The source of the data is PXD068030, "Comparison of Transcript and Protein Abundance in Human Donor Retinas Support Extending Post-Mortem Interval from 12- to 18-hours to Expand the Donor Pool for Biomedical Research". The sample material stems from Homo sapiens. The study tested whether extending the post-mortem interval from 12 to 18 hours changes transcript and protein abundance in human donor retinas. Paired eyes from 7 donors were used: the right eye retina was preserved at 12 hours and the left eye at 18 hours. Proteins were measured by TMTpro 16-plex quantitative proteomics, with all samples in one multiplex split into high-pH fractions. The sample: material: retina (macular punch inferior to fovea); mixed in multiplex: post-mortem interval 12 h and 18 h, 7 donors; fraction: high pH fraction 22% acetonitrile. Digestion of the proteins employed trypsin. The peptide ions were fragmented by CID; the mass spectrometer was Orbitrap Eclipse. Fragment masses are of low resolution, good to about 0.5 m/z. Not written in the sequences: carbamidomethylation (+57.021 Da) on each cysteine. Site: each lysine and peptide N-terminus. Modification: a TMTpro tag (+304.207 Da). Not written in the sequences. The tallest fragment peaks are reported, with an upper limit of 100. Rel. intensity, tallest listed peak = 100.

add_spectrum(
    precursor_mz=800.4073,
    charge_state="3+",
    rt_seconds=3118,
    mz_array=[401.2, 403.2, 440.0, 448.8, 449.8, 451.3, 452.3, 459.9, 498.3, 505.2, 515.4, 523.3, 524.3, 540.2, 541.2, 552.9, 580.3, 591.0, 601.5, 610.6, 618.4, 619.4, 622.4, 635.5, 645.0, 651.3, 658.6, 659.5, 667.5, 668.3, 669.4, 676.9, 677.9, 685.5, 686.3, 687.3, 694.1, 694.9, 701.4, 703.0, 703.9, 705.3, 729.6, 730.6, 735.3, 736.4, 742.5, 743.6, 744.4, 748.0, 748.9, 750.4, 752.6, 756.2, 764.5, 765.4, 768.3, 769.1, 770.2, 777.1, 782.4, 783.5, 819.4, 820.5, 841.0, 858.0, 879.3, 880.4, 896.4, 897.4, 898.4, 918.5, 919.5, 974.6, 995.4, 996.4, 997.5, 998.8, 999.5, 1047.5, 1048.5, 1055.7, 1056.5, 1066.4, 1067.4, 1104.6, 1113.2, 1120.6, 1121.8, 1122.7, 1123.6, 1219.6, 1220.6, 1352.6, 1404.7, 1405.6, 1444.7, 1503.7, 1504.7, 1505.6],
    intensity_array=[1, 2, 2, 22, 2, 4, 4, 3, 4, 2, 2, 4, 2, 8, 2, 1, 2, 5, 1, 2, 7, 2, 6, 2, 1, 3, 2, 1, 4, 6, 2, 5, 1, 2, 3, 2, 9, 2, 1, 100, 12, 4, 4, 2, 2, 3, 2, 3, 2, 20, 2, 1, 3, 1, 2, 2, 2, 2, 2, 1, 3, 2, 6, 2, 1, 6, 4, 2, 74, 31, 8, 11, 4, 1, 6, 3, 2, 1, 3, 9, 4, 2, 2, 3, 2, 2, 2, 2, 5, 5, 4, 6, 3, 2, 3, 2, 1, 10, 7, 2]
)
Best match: SLLSNVEGDNAVPMQHNNR (99%)
Mods: only the fixed ones | Molecular formula: C93[13C]7H164N30[15N]2O34S | Bond coverage: 12 of 18 | Protein match: Carbonic anhydrase 1 (CA1, P00915) | Organism: Homo sapiens | Measured neutral mass: 2398.200 Da | Residues the ladder does not order: S1-L2, G8-D9, P13-Q15, N17-R19
Peak assignments:
403.2  y3
540.2  y4
896.4  y7
448.8  y7 2+
995.4  y8
1066.4  y9
591.0  y10 2+
1352.6  y12
676.9  y12 2+
505.2  b2
618.4  b3
705.3  b4
819.4  b5
918.5  b6
1047.5  b7
1219.6  b9
1404.7  b11
703.0  b11 2+
1503.7  b12
651.3  y5-NH3
879.3  y7-NH3
694.1  b11-H2O 2+
541.2  y4 M+1
619.4  b3 M+1
820.5  b5 M+1
880.4  y7-NH3 M+1
897.4  y7 M+1
919.5  b6 M+1
996.4  y8 M+1
1048.5  b7 M+1
1067.4  y9 M+1
1220.6  b9 M+1
1405.6  b11 M+1
1504.7  b12 M+1